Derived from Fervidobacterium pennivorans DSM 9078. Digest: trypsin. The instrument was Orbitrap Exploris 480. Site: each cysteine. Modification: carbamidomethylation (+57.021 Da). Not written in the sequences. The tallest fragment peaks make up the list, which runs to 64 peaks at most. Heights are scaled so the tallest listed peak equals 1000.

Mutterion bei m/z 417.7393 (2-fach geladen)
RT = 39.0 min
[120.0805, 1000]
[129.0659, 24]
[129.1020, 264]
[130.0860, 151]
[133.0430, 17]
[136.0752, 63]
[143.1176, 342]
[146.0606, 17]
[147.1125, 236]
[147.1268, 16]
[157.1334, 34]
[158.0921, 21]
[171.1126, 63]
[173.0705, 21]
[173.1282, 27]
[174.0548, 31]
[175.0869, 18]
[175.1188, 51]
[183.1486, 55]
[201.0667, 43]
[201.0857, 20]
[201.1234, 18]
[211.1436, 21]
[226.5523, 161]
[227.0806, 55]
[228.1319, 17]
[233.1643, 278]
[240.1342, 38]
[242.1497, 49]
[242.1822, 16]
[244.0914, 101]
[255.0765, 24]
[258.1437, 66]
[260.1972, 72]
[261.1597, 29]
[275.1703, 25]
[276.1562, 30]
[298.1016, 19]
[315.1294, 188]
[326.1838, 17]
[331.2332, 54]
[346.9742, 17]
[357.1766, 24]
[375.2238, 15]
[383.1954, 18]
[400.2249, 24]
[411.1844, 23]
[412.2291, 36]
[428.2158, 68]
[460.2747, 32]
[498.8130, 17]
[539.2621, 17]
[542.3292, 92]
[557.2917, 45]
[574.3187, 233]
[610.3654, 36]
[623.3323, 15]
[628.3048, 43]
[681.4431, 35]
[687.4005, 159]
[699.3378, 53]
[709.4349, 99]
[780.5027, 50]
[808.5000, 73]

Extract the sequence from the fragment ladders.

Converting the precursor at m/z 417.7393 (2+) to neutral mass gives 833.464 Da.

Here is the y series, read from the C-terminus and starting from water plus a proton (19.018):
y1 147.1125: +128.0947 = K
y2 260.1972: +113.0847 = L/I
y3 331.2332: +71.0360 = A
y4 460.2747: +129.0415 = E
y5 574.3187: +114.0440 = N
y6 687.4005: +113.0818 = L/I
Interval from the last y ion to the full peptide (MH+): 147.07 = F

The spectrum is assigned to FLNEAIK, calculated mass 833.465 Da. The masses do not tell L from I, so that choice is not read from the ladders.

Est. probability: 99%
Fragment annotation: 120.08 -> Imm-F, 129.10 -> y1-H2O, 130.09 -> y1-NH3, 147.11 -> y1, 201.09 -> int. EA, 228.13 -> int. LN, 233.16 -> a2, 244.09 -> int. NE, 260.20 -> y2, 261.16 -> b2, 315.13 -> int. NEA, 331.23 -> y3, 357.18 -> int. LNE, 428.22 -> int. LNEA, 460.27 -> y4, 557.29 -> y5-NH3, 574.32 -> y5, 687.40 -> y6